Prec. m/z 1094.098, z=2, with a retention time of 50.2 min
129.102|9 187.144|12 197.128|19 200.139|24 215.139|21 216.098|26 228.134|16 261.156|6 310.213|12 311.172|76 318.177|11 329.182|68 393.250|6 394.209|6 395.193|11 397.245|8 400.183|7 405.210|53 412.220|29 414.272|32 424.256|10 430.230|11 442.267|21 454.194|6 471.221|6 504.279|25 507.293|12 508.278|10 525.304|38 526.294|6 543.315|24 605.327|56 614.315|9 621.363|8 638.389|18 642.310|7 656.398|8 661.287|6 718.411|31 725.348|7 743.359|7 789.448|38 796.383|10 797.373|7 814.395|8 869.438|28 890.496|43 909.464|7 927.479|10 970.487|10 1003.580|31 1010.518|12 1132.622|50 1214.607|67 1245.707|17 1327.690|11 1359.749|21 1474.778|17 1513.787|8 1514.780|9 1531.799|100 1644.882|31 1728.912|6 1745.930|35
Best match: LTNITIGDNIELTALTVSGNK (0.99)
Modifications: none | Molecular formula: C94H163N25O34 | Calculated mass: 2186.1794 Da | Share of listed intensity explained: 76% | Bonds covered: 18 of 20 | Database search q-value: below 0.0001 | Precursor neutral mass: 2186.181 Da | Stretches of unproven order: L1-T2, N20-K21
Assignments: 129.10 [y1-H2O] | 187.14 [a2] | 197.13 [b2-H2O] | 200.14 [internal NI-CO] | 215.14 [b2] | 216.10 [internal TN] | 228.13 [internal NI] | 261.16 [y2] | 311.17 [b3-H2O] | 318.18 [y3] | 329.18 [b3] | 400.18 [internal IGDN] | 405.21 [y4] | 414.27 [a4] | 424.26 [b4-H2O] | 430.23 [internal TNIT] | 442.27 [b4] | 504.28 [y5] | 525.30 [b5-H2O] | 543.32 [b5] | 605.33 [y6] | 638.39 [b6-H2O] | 656.40 [b6] | 718.41 [y7] | 789.45 [y8] | 890.50 [y9] | 1003.58 [y10] | 1132.62 [y11] | 1245.71 [y12] | 1359.75 [y13] | 1474.78 [y14] | 1513.79 [y15-H2O] | 1514.78 [y15-NH3] | 1531.80 [y15] | 1644.88 [y16] | 1728.91 [y17-NH3] | 1745.93 [y17]

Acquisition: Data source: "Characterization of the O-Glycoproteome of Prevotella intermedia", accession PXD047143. Sample source (organism): Prevotella intermedia ATCC 25611 = DSM 20706. Recorded for this sample: strain: ATCC 25611. The enzyme used for digestion was trypsin. MS instrument: Orbitrap Fusion Lumos.